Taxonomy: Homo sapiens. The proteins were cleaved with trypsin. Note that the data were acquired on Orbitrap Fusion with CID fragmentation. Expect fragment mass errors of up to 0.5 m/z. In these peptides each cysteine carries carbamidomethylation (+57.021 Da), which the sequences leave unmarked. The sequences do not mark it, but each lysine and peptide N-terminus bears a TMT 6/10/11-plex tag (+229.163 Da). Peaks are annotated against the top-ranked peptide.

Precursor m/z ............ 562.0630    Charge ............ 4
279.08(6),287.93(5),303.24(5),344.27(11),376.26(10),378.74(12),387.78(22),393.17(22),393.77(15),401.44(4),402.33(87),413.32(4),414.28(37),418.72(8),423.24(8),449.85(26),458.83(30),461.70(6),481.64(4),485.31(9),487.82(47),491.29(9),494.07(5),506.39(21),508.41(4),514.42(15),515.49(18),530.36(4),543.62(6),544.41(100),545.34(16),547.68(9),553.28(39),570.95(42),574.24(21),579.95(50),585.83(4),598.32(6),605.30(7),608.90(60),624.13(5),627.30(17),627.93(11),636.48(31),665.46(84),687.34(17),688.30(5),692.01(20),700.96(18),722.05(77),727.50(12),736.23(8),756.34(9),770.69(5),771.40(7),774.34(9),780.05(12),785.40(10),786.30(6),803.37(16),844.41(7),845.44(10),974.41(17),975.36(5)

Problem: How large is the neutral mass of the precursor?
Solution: (m/z − 1.00728) × 4 = 2244.223 Da.

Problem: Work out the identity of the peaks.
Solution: 376.26: y1, 491.29: y2, 605.30: y3, 303.24: y3++, 803.37: y5, 402.33: y5++, 458.83: y6++, 515.49: y7++, 579.95: y8++, 636.48: y9++, 700.96: y10++, 780.05: y12++, 574.24: b3, 687.34: b4, 774.34: b5, 845.44: b6, 974.41: b7, 544.41: b8++, 608.90: b9++, 665.46: b10++, 722.05: b11++, 785.40: y5-H2O, 692.01: y10-H2O++, 727.50: y11-H2O++, 756.34: b5-H2O, 975.36: b7 isotope

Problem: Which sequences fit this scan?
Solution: ESQISAEIELLPTNDK [0.99]

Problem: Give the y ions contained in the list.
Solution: y1, y2, y3, y5, y6, y7, y8, y9, y10 and y12.

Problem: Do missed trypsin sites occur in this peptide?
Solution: It has none.

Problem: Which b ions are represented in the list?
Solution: b3, b4, b5, b6, b7, b8, b9, b10 and b11.